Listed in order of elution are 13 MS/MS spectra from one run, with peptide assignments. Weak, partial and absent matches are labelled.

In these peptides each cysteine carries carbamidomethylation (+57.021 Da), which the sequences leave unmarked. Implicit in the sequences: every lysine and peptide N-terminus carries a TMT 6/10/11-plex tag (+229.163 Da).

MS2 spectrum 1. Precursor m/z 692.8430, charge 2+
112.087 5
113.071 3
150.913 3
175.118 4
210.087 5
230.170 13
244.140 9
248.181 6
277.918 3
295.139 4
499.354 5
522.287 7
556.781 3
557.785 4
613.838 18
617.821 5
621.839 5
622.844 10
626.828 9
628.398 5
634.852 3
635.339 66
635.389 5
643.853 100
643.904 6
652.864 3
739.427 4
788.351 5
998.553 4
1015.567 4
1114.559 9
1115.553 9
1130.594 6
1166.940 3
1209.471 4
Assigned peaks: y(1) +R 175.12; b(2) +LR 499.35; b(3) +E 628.40; b(7)++ 522.29; y(2)-H3PO4 244.14; y(7)-H3PO4 788.35; b(4)-NH3 739.43; prec-H3PO4++ 643.85; Imm-R-NH3 112.09; tag ion 230.17
First choice: LREQGTES[Phospho]R
How sure: high
Modified residues: phosphorylation on S8

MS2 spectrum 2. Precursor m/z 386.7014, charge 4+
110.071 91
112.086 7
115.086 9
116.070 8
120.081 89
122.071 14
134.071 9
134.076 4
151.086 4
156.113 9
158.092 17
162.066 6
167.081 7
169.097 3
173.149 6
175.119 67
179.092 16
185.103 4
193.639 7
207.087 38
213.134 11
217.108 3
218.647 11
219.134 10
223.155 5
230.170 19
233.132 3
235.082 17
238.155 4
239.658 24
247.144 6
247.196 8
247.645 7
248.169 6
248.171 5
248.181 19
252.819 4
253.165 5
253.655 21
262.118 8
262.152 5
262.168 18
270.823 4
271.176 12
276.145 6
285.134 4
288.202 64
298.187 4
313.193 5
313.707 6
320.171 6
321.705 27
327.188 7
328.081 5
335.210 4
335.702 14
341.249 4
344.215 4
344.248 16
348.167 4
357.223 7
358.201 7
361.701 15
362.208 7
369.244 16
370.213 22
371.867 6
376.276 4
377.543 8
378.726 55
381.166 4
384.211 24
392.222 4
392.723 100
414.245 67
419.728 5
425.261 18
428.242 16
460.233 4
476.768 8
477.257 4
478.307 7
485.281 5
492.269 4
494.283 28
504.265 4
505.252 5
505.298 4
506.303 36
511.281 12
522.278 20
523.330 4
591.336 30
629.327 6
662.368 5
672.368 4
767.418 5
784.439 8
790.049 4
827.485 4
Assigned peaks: y(1) +R 175.12; y(2) +I 288.20; y(3) +H 425.26; y(3)++ 213.13; b(1)++ +R 193.64; b(2) +H 523.33; b(2)++ 262.17; b(3)++ +F 335.70; b(4) +N 784.44; b(4)++ 392.72; b(4)+++ 262.15; b(5)++ +A 428.24; b(6)++ +P 476.77; y(1)-NH3 158.09; y(2)-NH3 271.18; y(4)-H3PO4 494.28; y(4)-H3PO4++ 247.65; y(5)-H3PO4 591.34; y(6)-H3PO4 662.37; b(2)-NH3 506.30; b(2)-H2O++ 253.17; b(2)-NH3++ 253.66; b(3)-NH3++ 327.19; b(4)-NH3 767.42; b(4)-NH3++ 384.21; b(5)-NH3++ 419.73; b(7)-H3PO4++ 511.28; prec-H3PO4++++ 362.21; int(AP) 169.10; int(FN) 262.12; int(HF) 285.13; Imm-H 110.07; Imm-R-NH3 112.09; Imm-F 120.08; tag ion 230.17
First choice: RHFNAPS[Phospho]HIR
How sure: very high
Modified residues: phosphorylation on S7

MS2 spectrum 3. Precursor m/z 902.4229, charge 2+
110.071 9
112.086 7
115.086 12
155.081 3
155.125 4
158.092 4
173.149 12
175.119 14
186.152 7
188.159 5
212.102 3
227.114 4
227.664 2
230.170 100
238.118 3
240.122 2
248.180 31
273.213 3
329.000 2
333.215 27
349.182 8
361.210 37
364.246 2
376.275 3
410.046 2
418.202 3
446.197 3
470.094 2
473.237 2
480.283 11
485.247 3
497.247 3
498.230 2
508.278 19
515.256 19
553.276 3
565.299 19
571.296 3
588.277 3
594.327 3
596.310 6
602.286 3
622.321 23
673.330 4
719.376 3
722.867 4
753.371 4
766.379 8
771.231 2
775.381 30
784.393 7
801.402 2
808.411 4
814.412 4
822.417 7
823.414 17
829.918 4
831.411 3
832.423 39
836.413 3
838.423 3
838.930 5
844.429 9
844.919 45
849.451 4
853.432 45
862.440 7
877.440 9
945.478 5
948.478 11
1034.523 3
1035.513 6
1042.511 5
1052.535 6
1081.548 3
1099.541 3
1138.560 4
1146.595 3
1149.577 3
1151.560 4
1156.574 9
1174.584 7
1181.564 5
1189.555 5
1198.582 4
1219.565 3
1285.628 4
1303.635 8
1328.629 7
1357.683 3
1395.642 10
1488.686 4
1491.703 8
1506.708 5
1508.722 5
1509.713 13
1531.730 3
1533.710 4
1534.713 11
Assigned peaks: y(1) +R 175.12; y(3) +SS 349.18; b(1) +M 361.21; b(2) +F 508.28; b(3) +G 565.30; b(4) +G 622.32; b(5) +P 719.38; b(7) +GT 877.44; b(8) +A 948.48; b(9) +S 1035.51; b(10)++ +R 596.31; y(1)-NH3 158.09; y(4)-H3PO4 418.20; y(5)-H3PO4 515.26; y(13)-H3PO4 1198.58; y(14)-H3PO4++ 673.33; b(10)-NH3 1174.58; b(12)-H3PO4 1357.68; b(13)-H3PO4++ 722.87; b(14)-H3PO4++ 766.38; a(1) 333.22; a(2) 480.28; a(4) 594.33; a(7) 849.45; prec-H3PO4++ 853.43; int(GGP) 212.10; Imm-R-NH3 112.09; tag ion 230.17
First choice: MFGGPGTASRPS[Phospho]SSR
How sure: high
Runners-up: MFGGPGTASRPSSS[Phospho]R (very low)
Modified residues: phosphorylation on S12

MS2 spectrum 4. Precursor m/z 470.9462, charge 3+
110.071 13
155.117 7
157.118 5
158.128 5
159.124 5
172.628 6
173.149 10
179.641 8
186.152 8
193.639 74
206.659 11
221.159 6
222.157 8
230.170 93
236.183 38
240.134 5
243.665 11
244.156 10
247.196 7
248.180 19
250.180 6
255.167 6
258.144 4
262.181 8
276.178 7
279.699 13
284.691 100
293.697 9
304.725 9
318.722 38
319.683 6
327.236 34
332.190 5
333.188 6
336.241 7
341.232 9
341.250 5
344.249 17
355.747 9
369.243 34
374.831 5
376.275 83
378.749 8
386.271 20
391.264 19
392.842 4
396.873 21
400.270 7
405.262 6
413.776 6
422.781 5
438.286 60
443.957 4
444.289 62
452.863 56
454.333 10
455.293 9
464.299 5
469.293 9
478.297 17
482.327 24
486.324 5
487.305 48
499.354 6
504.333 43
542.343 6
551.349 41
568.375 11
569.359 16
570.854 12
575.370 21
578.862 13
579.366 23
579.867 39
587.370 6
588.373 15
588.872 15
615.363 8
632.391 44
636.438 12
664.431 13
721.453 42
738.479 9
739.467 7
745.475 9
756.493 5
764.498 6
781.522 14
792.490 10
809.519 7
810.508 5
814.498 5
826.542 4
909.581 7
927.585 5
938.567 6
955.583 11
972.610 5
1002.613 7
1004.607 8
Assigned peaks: y(1) +K 376.28; y(2) +Q 504.33; y(3) +A 575.37; y(4) +G 632.39; y(5) +L 745.48; b(1) +R 386.27; b(1)++ 193.64; b(2) +L 499.35; b(2)++ 250.18; y(2)-H2O 486.32; y(2)-NH3 487.31; y(2)-NH3++ 244.16; y(4)-NH3 615.36; y(6)-H3PO4 814.50; y(7)-H3PO4 927.59; b(2)-NH3 482.33; b(3)-H3PO4 568.38; b(3)-H3PO4++ 284.69; b(4)-H3PO4++ 341.23; b(5)-H3PO4 738.48; b(6)-H3PO4 809.52; b(6)-H3PO4++ 405.26; b(7)-H3PO4++ 469.29; prec-H3PO4+++ 438.29; tag ion 230.17
First choice: RLS[Phospho]LGAQK
How sure: very high
Modified residues: phosphorylation on S3

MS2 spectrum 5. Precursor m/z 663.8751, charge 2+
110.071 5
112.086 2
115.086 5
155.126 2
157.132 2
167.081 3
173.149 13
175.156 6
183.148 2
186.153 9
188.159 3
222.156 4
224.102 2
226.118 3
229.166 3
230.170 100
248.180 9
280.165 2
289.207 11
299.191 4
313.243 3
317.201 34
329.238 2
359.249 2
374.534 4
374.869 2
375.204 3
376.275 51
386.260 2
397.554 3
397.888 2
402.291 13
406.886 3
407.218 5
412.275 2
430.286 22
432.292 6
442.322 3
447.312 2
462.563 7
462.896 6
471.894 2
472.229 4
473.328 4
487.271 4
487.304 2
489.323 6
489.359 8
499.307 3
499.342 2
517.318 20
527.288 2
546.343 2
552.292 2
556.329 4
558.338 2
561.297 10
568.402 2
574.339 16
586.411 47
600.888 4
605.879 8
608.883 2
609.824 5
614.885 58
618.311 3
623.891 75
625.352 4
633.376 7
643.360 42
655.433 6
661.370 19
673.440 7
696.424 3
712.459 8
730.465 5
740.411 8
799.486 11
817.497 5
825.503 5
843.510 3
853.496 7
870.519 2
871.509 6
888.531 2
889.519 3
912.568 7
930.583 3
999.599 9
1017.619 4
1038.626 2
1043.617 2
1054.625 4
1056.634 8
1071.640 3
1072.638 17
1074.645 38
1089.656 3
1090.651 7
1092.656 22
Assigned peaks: y(1) +K 376.28; y(2) +L 489.36; y(3) +P 586.41; b(1) +S 317.20; b(2) +L 430.29; b(3) +S 517.32; b(4) +G 574.34; y(1)-NH3 359.25; y(3)-H2O 568.40; y(4)-H3PO4 655.43; y(5)-H3PO4 712.46; y(6)-H3PO4 799.49; y(7)-H3PO4 912.57; b(2)-H2O 412.28; b(3)-H2O 499.31; b(4)-H2O 556.33; b(5)-H3PO4 643.36; b(6)-H3PO4 740.41; b(7)-H3PO4 853.50; a(1) 289.21; a(2) 402.29; a(3) 489.32; a(4) 546.34; prec-H3PO4++ 614.89; tag ion 230.17
First choice: SLSGS[Phospho]PLK
How sure: very high
Modified residues: phosphorylation on S5

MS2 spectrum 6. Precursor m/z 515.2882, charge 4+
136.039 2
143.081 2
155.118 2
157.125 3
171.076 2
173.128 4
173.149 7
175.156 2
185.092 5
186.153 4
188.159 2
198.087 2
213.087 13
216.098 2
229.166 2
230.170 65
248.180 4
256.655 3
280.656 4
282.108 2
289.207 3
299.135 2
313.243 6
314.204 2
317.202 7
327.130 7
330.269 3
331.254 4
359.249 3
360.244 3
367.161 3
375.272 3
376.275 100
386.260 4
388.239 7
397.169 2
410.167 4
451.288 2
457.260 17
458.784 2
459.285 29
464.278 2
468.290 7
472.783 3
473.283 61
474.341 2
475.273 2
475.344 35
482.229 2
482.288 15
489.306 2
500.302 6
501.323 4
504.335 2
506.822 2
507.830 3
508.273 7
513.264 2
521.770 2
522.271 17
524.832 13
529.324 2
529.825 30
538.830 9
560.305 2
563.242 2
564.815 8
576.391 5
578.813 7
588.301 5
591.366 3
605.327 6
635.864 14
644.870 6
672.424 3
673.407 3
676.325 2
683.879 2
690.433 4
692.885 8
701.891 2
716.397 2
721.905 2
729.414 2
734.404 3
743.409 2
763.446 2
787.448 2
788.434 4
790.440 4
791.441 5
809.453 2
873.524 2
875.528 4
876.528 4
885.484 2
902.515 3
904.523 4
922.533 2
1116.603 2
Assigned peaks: y(1) +K 376.28; y(2) +V 475.34; y(3) +T 576.39; y(4) +N 690.43; y(6) +PD 902.52; b(1) +S 317.20; b(2) +A 388.24; b(5)++ +S[Phospho]MK 522.27; b(6)++ +L 578.81; y(1)-NH3 359.25; y(4)-H2O 672.42; y(4)-NH3 673.41; y(5)-H2O 787.45; y(5)-NH3 788.43; y(6)-NH3 885.48; b(3)-H3PO4 457.26; b(4)-H3PO4 588.30; b(5)-H3PO4++ 473.28; b(5)-H2O++ 513.26; b(6)-H3PO4++ 529.83; b(8)-H3PO4++ 635.86; b(9)-H3PO4++ 692.89; b(10)-H3PO4++ 743.41; a(1) 289.21; a(2) 360.24; int(PD-CO) 185.09; int(NT-H2O) 198.09; int(PD) 213.09; int(NT) 216.10; int(PDN) 327.13; int(MK) 489.31; tag ion 230.17
First choice: SAS[Phospho]MKLPDNTVK
How sure: very high
Modified residues: phosphorylation on S3

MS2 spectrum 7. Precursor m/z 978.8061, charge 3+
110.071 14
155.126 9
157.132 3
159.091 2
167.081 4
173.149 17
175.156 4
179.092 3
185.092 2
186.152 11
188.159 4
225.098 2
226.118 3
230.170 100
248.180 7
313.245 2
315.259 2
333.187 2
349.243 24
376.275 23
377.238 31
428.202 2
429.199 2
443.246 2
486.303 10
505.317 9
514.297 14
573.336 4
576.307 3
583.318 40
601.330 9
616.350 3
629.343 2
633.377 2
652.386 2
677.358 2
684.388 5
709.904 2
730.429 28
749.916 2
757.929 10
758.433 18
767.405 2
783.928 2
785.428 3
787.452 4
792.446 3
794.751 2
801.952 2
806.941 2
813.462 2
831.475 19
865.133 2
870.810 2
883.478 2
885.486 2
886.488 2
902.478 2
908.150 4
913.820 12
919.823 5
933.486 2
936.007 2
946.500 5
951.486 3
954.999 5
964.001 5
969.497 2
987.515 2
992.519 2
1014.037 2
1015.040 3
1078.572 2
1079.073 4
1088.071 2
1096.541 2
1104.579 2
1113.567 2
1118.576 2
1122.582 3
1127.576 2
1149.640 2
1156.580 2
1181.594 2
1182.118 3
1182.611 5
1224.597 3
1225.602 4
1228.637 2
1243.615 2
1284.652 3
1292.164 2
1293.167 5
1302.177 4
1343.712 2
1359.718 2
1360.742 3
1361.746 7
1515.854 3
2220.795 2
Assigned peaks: y(1) +K 376.28; y(2) +E 505.32; y(3) +Q 633.38; y(4) +P 730.43; y(5) +T 831.48; y(6) +D 946.50; y(7)++ +K 652.39; y(9)++ +PN 757.93; b(1) +F 377.24; b(2) +H 514.30; y(3)-NH3 616.35; y(5)-H2O 813.46; y(10)-H3PO4++ 792.45; y(11)-H3PO4++ 885.49; y(12)-H3PO4++ 936.01; y(15)-H3PO4++ 1078.57; b(3)-H3PO4 583.32; b(5)-H3PO4 767.41; b(7)-H3PO4 969.50; a(1) 349.24; a(2) 486.30; int(PS-H2O) 167.08; int(PS) 185.09; int(PQ) 226.12; int(PNKD) 684.39; Imm-H 110.07; Imm-W 159.09; tag ion 230.17; y(9)++ iso1 758.43; y(15)-H3PO4++ iso1 1079.07
First choice: FHS[Phospho]PSTTWS[Phospho]PNKDTPQEK
How sure: moderate
Runners-up: FHSPS[Phospho]TTWS[Phospho]PNKDTPQEK (very low); FHSPST[Phospho]TWS[Phospho]PNKDTPQEK (very low)

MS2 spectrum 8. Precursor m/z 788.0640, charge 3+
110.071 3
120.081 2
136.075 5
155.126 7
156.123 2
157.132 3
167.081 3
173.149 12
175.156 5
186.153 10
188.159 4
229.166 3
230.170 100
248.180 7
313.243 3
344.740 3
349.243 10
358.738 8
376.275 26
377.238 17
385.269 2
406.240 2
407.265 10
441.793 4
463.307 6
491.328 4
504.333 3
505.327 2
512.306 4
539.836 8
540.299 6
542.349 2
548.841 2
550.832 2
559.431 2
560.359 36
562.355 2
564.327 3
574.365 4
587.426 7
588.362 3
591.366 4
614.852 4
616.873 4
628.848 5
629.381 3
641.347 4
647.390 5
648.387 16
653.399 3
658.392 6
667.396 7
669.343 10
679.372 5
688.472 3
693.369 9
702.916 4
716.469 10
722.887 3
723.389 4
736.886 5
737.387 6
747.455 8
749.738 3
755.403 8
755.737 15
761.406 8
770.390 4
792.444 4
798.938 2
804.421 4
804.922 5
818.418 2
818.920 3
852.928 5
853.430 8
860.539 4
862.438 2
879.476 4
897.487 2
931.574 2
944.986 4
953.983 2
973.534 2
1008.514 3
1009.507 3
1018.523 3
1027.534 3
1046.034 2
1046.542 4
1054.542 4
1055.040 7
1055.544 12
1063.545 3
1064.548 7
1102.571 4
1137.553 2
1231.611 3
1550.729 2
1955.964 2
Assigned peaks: y(1) +K 376.28; y(2) +S 463.31; y(3) +P 560.36; b(1) +F 377.24; b(2) +Y 540.30; b(3) +E 669.34; b(4) +T 770.39; b(5)++ +K 564.33; b(6)++ +E 628.85; b(7)++ +E 693.37; b(8)++ +S 736.89; b(9)++ +Y 818.42; y(3)-H2O 542.35; y(4)-H3PO4 629.38; y(5)-H3PO4 792.44; y(6)-H3PO4 879.48; y(7)-H3PO4 1008.51; y(8)-H3PO4 1137.55; b(10)-H3PO4++ 852.93; a(1) 349.24; a(2) 512.31; a(3) 641.35; prec-H3PO4+++ 755.40; Imm-F 120.08; Imm-Y 136.08; tag ion 230.17; b(8)++ iso1 737.39; prec-H3PO4+++ iso1 755.74; b(9)++ iso1 818.92; b(10)-H3PO4++ iso1 853.43
First choice: FYETKEESYS[Phospho]PSK
How sure: high
Modified residues: phosphorylation on S10

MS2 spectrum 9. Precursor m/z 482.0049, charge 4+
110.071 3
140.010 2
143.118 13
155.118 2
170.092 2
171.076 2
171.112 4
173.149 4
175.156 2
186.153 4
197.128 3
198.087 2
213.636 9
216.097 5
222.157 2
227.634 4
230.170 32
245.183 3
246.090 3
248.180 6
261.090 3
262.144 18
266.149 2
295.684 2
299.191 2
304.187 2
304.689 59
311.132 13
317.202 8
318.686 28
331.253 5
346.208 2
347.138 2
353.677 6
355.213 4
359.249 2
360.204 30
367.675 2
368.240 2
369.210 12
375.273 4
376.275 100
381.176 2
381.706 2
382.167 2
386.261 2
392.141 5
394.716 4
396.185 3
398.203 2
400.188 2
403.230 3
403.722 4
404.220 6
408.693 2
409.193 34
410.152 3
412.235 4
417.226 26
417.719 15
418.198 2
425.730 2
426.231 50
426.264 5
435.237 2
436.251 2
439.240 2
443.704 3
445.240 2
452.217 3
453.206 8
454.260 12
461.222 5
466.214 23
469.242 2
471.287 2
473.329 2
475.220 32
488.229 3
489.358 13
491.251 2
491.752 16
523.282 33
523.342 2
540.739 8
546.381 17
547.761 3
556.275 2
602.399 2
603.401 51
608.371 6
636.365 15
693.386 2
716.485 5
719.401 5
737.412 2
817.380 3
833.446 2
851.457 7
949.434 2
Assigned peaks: y(1) +K 376.28; y(2) +L 489.36; y(2)++ 245.18; y(3) +G 546.38; y(4) +G 603.40; y(5) +I 716.49; b(1) +S 317.20; b(2) +H 454.26; b(2)++ 227.63; b(3)++ +S[Phospho] 311.13; b(4)++ +I 367.68; b(5)++ +T 418.20; b(6) +N 949.43; b(6)++ 475.22; b(7)++ +M 540.74; y(1)-NH3 359.25; b(2)-H2O 436.25; b(3)-H3PO4 523.28; b(3)-H3PO4++ 262.14; b(4)-H3PO4 636.37; b(4)-H3PO4++ 318.69; b(5)-H3PO4 737.41; b(5)-H2O 817.38; b(5)-H3PO4++ 369.21; b(5)-H2O++ 409.19; b(6)-H3PO4 851.46; b(6)-H3PO4++ 426.23; b(6)-H2O++ 466.21; b(7)-H3PO4++ 491.75; b(8)-H3PO4++ 556.28; a(2) 426.26; int(IG-CO) 143.12; int(IG) 171.11; int(TN-H2O) 198.09; int(TN) 216.10; int(NM) 246.09; int(ME) 261.09; int(TNM) 347.14; Imm-H 110.07; tag ion 230.17
First choice: SHS[Phospho]ITNMEIGGLK
How sure: very high
Modified residues: phosphorylation on S3

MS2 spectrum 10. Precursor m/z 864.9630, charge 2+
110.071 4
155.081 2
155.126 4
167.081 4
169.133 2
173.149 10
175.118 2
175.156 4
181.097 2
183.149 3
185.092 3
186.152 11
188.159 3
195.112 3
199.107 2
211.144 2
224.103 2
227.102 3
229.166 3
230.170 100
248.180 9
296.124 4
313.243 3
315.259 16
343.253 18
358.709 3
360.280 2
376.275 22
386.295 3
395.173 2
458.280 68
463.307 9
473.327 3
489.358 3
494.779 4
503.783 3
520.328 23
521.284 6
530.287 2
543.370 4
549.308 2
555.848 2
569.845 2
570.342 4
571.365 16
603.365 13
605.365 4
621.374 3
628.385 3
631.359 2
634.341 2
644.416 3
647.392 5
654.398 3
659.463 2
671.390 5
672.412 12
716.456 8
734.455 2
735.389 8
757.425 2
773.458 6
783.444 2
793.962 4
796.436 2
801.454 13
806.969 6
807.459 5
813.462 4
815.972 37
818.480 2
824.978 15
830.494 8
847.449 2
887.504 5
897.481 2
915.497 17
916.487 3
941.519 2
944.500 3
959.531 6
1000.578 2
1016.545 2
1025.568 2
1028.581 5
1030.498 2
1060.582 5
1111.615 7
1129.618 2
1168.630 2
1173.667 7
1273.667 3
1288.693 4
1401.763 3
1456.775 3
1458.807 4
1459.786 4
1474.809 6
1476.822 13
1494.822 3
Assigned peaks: y(1) +K 376.28; y(2) +S 463.31; y(3) +G 520.33; b(1) +L 343.25; b(2) +D 458.28; b(3) +L 571.37; b(4) +T 672.41; b(5) +E 801.45; b(6) +N 915.50; b(7) +L 1028.58; y(4)-H3PO4 603.37; y(5)-H3PO4 716.46; y(6)-H3PO4 830.49; y(7)-H3PO4 959.53; y(8)-H3PO4 1060.58; y(9)-H3PO4 1173.67; y(10)-H3PO4 1288.69; b(4)-H2O 654.40; b(5)-H2O 783.44; b(6)-H2O 897.48; b(8)-H3PO4 1111.62; b(9)-H3PO4 1168.63; a(1) 315.26; a(3) 543.37; a(4) 644.42; a(5) 773.46; a(6) 887.50; prec-H3PO4++ 815.97; tag ion 230.17
First choice: LDLTENLT[Phospho]GSK
How sure: very high
Modified residues: phosphorylation on T8

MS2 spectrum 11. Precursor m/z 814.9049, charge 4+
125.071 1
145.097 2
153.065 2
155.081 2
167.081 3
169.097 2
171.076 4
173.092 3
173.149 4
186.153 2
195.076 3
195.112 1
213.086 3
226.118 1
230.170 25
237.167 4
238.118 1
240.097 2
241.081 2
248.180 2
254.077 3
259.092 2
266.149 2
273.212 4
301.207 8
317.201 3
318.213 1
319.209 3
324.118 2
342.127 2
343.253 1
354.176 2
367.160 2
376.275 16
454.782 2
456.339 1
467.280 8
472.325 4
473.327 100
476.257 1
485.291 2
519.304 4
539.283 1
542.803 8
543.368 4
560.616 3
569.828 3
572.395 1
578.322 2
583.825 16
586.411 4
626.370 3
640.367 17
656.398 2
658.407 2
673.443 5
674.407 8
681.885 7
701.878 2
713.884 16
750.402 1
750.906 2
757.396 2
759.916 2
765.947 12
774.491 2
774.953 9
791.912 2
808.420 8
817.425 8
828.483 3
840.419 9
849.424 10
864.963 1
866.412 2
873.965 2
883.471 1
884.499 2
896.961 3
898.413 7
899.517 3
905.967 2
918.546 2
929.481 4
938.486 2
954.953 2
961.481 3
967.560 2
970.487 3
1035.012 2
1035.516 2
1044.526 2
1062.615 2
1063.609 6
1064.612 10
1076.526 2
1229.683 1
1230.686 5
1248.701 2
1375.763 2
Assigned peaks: y(1) +K 376.28; y(2) +P 473.33; y(2)++ 237.17; y(3) +I 586.41; y(4) +S 673.44; y(5) +T 774.49; y(7) +GS 918.55; b(1) +S 317.20; b(4)++ +FSK 454.78; b(5)++ +E 519.30; b(6)++ +E 583.83; b(7)++ +L 640.37; b(8)++ +M[Oxidation] 713.88; b(9)++ +S 757.40; b(11)++ +S[Phospho]D 898.41; b(12)++ +L 954.95; b(10)-H3PO4++ 791.91; b(11)-H3PO4++ 849.42; b(12)-H3PO4++ 905.97; b(13)-H3PO4++ 970.49; b(14)-H3PO4++ 1035.01; int(TA-CO) 145.10; int(TA-H2O) 155.08; int(TA) 173.09; int(EE-H2O) 241.08; int(EE) 259.09; tag ion 230.17; b(14)-H3PO4++ iso1 1035.52
First choice: SFSKEELM[Oxidation]SS[Phospho]DLEETAGSTSIPK
How sure: moderate
Runners-up: SFSKEELM[Oxidation]S[Phospho]SDLEETAGSTSIPK (very low)

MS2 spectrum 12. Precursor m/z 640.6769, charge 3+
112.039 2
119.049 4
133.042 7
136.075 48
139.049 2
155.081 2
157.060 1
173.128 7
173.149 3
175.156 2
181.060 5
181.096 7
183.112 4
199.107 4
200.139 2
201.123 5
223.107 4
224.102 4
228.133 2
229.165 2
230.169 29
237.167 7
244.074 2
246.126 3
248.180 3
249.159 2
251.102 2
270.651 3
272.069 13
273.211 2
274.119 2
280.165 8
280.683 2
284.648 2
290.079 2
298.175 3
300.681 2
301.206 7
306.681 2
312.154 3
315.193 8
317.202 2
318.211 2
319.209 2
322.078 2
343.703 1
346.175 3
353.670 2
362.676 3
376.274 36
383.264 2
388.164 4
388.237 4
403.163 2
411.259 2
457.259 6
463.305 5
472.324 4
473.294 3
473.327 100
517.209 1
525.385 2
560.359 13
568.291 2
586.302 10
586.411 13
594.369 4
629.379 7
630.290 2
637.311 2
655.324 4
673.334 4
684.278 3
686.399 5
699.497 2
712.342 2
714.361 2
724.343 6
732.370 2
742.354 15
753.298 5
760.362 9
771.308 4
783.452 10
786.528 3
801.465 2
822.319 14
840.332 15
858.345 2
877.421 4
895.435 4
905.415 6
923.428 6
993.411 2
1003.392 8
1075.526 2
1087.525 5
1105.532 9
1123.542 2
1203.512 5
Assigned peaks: y(1) +K 376.27; y(2) +P 473.33; y(2)++ 237.17; y(3) +L 586.41; y(4) +I 699.50; y(5) +S 786.53; b(1) +A 301.21; b(2) +S 388.24; b(4) +S[Phospho]E 684.28; b(5) +S 771.31; b(6) +S 858.35; b(3)-H3PO4 457.26; b(4)-H3PO4 586.30; b(5)-H3PO4 673.33; b(5)-H2O 753.30; b(6)-H3PO4 760.36; b(6)-H2O 840.33; b(7)-H3PO4 923.43; b(7)-H2O 1003.39; b(9)-H3PO4 1123.54; b(9)-H2O 1203.51; a(1) 273.21; int(LS-CO) 173.13; int(LS-H2O) 183.11; int(LS) 201.12; int(SY-CO) 223.11; int(SY) 251.10; int(SILP) 411.26; Imm-Y 136.08; tag ion 230.17
First choice: ASS[Phospho]ESSYLSILPK
How sure: high
Modified residues: phosphorylation on S3

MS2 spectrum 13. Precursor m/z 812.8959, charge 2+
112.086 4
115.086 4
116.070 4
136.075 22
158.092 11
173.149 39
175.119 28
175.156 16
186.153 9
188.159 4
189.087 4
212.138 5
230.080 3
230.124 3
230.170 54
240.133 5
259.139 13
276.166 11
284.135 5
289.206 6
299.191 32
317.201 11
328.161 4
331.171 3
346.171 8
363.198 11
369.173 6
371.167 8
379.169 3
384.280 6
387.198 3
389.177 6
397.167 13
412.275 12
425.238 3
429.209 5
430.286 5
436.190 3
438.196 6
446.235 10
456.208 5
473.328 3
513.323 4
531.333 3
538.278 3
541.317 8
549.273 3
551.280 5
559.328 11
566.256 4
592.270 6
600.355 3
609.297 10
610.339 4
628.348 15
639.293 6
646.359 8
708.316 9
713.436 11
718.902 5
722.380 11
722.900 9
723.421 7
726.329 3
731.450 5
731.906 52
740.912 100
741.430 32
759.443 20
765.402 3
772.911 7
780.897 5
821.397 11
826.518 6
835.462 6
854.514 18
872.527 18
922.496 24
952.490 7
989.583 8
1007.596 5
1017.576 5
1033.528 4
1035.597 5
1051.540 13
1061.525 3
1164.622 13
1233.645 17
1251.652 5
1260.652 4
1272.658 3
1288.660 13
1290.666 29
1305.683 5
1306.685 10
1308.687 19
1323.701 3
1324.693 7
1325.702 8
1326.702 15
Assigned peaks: y(1) +R 175.12; y(2) +T 276.17; y(3) +S 363.20; b(1) +S[Phospho] 397.17; b(3) +LE 639.29; b(4) +S 726.33; b(6) +LI 952.49; y(1)-NH3 158.09; y(2)-NH3 259.14; y(3)-NH3 346.17; y(4)-CH4SO 446.24; y(5)-CH4SO 609.30; y(6)-CH4SO 722.38; y(7)-CH4SO 835.46; y(8)-CH4SO 922.50; y(9)-CH4SO 1051.54; y(9)-H2O++ 549.27; b(2)-H3PO4 412.28; b(3)-H3PO4 541.32; b(4)-H3PO4 628.35; b(4)-H2O 708.32; b(5)-H3PO4 741.43; b(5)-H2O 821.40; b(6)-H3PO4 854.51; b(7)-H3PO4 1017.58; b(8)-H3PO4 1164.62; b(9)-H3PO4 1251.65; a(1) 369.17; prec-CH4SO++ 780.90; Imm-R-NH3 112.09; Imm-Y 136.08; tag ion 230.17
First choice: S[Phospho]LESLIYM[Oxidation]STR
How sure: high
Modified residues: phosphorylation on S1 and oxidation on M8

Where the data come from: The sample was prepared from Homo sapiens. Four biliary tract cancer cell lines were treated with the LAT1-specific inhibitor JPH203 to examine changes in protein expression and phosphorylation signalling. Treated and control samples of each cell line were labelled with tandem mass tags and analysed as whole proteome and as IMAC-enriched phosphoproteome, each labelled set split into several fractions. Recorded for this sample: strain: HuCCT1; material: biliary tract cancer cells; extract: IMAC phosphopeptide enrichment. The protease here was trypsin. Spectra from Q Exactive.